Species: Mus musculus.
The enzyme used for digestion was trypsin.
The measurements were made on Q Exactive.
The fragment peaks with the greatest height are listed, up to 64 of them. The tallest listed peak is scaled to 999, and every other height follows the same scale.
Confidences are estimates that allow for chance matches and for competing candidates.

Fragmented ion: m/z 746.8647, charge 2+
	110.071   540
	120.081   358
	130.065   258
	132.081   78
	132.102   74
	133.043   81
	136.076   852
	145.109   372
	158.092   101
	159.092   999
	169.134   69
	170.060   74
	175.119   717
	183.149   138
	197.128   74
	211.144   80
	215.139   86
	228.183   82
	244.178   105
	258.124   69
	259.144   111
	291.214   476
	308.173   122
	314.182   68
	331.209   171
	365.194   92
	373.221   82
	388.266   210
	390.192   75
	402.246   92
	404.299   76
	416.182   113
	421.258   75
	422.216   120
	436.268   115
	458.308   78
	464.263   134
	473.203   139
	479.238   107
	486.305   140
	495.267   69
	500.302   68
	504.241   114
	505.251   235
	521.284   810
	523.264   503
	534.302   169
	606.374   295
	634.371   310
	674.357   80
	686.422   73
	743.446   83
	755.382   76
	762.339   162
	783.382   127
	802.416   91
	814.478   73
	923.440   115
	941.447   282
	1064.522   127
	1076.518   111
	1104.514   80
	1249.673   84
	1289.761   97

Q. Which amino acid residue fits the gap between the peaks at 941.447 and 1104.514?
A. That is a gap of 163.067, so it matches tyrosine (Y) (residue mass 163.063).

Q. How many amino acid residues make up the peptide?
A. Number of residues: 12.

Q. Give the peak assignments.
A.
mz,ion
132.10,y1
308.17,b1
365.19,b2
422.22,b3
523.26,b4
783.38,b6
941.45,b8
1104.51,b9
505.25,b4-H2O
923.44,b8-H2O
495.27,a4
755.38,a6
1076.52,a9
136.08,immonium Y
159.09,immonium W
145.11,intact tag

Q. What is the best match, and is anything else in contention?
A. (itraq4)-YGGTPYTGYWAL
ID confidence: secure, 99%
Close rivals: none

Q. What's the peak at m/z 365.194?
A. mz=365.194; ion=b2; description=the first 2 residues (YG), charge 1+

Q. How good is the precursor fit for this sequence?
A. The calculated m/z equals 746.8651; accordingly, the error equals -0.5 ppm.

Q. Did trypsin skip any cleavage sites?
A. None present.